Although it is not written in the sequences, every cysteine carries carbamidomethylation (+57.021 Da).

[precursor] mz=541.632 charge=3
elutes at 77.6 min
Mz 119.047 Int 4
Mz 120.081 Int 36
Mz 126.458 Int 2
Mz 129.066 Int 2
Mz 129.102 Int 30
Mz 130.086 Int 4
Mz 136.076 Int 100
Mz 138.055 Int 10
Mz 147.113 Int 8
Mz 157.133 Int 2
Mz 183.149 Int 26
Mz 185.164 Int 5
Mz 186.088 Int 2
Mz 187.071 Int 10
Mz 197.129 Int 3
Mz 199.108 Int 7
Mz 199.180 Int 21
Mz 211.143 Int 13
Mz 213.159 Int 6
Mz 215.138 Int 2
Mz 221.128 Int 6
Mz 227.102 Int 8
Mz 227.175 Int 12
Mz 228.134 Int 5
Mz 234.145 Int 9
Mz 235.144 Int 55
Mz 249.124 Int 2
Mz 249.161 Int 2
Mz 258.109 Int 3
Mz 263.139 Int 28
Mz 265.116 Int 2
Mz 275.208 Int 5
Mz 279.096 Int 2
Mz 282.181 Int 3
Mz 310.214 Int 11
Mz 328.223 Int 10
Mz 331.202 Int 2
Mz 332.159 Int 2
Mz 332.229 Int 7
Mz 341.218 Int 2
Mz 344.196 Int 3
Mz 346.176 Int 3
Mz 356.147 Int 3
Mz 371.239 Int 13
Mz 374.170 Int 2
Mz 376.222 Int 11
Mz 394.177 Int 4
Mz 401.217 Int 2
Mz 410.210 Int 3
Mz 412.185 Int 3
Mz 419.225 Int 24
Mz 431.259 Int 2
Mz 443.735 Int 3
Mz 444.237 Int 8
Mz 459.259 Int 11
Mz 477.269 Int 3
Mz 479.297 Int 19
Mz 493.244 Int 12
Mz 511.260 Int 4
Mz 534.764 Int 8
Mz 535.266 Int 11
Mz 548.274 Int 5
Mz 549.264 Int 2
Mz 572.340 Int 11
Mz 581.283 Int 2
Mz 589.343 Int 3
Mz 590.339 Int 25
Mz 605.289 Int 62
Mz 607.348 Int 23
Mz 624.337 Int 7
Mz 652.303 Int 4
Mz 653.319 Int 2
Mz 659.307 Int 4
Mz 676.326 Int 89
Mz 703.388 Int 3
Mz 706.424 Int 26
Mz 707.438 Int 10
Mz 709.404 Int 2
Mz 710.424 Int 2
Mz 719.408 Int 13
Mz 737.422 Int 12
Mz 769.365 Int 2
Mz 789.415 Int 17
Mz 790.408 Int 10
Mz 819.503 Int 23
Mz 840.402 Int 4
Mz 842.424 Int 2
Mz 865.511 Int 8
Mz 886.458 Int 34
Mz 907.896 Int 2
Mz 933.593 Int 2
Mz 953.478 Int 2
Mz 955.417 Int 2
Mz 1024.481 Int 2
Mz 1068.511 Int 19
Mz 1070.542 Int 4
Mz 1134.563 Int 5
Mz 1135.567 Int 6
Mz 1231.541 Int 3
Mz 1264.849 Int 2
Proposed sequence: YVLITFPLAGEGQSK (0.99)
Modified residues: none
Chemical formula: C76H119N17O22
Calculated mass: 1621.8716 Da
Intensity explained: 67%
Bonds covered: 10 of 14
Protein match: NAD(P)-binding domain-containing protein (SMACR_05872, A0A8S8ZKC5)
Taxon: Sordaria macrospora
Neutral mass: 1621.874 Da
Fragment annotation: 147.113 is y1, 234.145 is y2, 419.225 is y4, 548.274 is y5, 605.289 is y6, 676.326 is y7, 789.415 is y8, 886.458 is y9, 443.735 is y9(2+), 624.337 is y12(2+), 263.139 is b2, 376.222 is b3, 737.422 is b6, 129.102 is y1-18, 130.086 is y1-17, 344.196 is y3-18, 401.217 is y4-18, 659.307 is y7-17, 572.340 is b5-18, 719.408 is b6-18, 235.144 is a2, 129.066 is AG internal, 183.149 is PL-28 internal, 185.164 is VL-28 internal, 186.088 is GQ internal, 187.071 is GE internal, 197.129 is IT-18 internal, 199.180 is LI-28 internal, 211.143 is PL internal, 213.159 is VL internal, 215.138 is IT internal, 221.128 is TF-28 internal, 227.175 is LI internal, 249.124 is TF internal, 258.109 is AGE internal, 282.181 is PLA internal, 310.214 is LIT-18 internal, 328.223 is LIT internal, 346.176 is TFP internal, 459.259 is ITFP internal, 120.081 is immonium F, 136.076 is immonium Y

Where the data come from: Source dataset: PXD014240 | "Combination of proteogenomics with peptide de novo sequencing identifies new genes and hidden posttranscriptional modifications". Source species: Sordaria macrospora. Proteolysis was carried out with trypsin.